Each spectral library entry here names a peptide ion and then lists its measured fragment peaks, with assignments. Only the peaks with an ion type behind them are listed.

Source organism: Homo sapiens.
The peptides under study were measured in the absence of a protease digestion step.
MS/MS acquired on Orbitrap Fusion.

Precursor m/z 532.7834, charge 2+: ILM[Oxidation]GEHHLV
moz=86.097 ab=100 ion=immonium L/I; moz=110.072 ab=22 ion=immonium H; moz=199.181 ab=24 ion=a_2; moz=368.230 ab=9 ion=y_3; moz=691.353 ab=11 ion=y_6;
moz=774.393 ab=12 ion=y_7-CH4SO; moz=834.390 ab=9 ion=b_7; moz=838.388 ab=66 ion=y_7; moz=947.478 ab=15 ion=b_8
Assignment confidence: 99%

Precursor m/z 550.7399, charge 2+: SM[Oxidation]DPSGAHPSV
moz=110.072 ab=3 ion=immonium H; moz=171.077 ab=2 ion=b_2-CH4SO; moz=235.077 ab=4 ion=b_2; moz=286.106 ab=2 ion=b_3-CH4SO; moz=302.174 ab=2 ion=y_3;
moz=350.105 ab=4 ion=b_3; moz=421.223 ab=1 ion=y_4-H2O; moz=450.213 ab=4 ion=internal PSGAH; moz=541.737 ab=1 ion=precursor-H2O 2+; moz=567.293 ab=1 ion=y_6;
moz=654.327 ab=2 ion=y_7; moz=751.380 ab=15 ion=y_8; moz=799.310 ab=1 ion=b_8; moz=866.408 ab=13 ion=y_9; moz=1100.478 ab=100 ion=precursor
Assignment confidence: 99%

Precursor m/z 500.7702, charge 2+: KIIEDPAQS
moz=84.043 ab=35 ion=immonium E-H2O; moz=84.081 ab=50 ion=immonium K-NH3; moz=86.096 ab=43 ion=immonium L/I; moz=101.071 ab=23 ion=immonium Q; moz=102.055 ab=11 ion=immonium E;
moz=106.049 ab=24 ion=y_1; moz=216.098 ab=23 ion=y_2-H2O; moz=217.082 ab=14 ion=y_2-NH3; moz=224.176 ab=6 ion=b_2-H2O; moz=234.108 ab=15 ion=y_2;
moz=242.187 ab=13 ion=b_2; moz=288.120 ab=7 ion=y_3-NH3; moz=297.156 ab=11 ion=internal PAQ; moz=348.700 ab=17 ion=b_6 2+; moz=384.220 ab=13 ion=b_7 2+;
moz=448.248 ab=41 ion=b_8 2+; moz=484.314 ab=15 ion=b_4; moz=599.342 ab=100 ion=b_5; moz=759.353 ab=19 ion=y_7; moz=767.431 ab=99 ion=b_7;
moz=895.487 ab=13 ion=b_8
Assignment confidence: 99%

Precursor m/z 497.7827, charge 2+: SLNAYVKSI
moz=84.080 ab=8 ion=immonium K-NH3; moz=86.096 ab=33 ion=immonium L/I; moz=87.055 ab=8 ion=immonium N; moz=132.102 ab=8 ion=y_1; moz=136.076 ab=18 ion=immonium Y;
moz=158.092 ab=4 ion=internal NA-CO; moz=173.128 ab=50 ion=a_2; moz=186.087 ab=4 ion=internal NA; moz=201.124 ab=17 ion=b_2; moz=219.134 ab=5 ion=y_2;
moz=235.108 ab=2 ion=internal AY; moz=315.167 ab=5 ion=b_3; moz=347.229 ab=14 ion=y_3; moz=349.151 ab=10 ion=internal NAY; moz=386.204 ab=6 ion=b_4;
moz=446.298 ab=9 ion=y_4; moz=448.220 ab=3 ion=internal NAYV; moz=478.268 ab=2 ion=internal YVKS; moz=531.258 ab=2 ion=b_5-H2O; moz=549.268 ab=3 ion=b_5;
moz=609.362 ab=15 ion=y_5; moz=648.336 ab=6 ion=b_6; moz=680.400 ab=13 ion=y_6; moz=776.431 ab=2 ion=b_7; moz=777.419 ab=3 ion=y_7-NH3;
moz=794.441 ab=49 ion=y_7; moz=994.555 ab=100 ion=precursor
Assignment confidence: 99%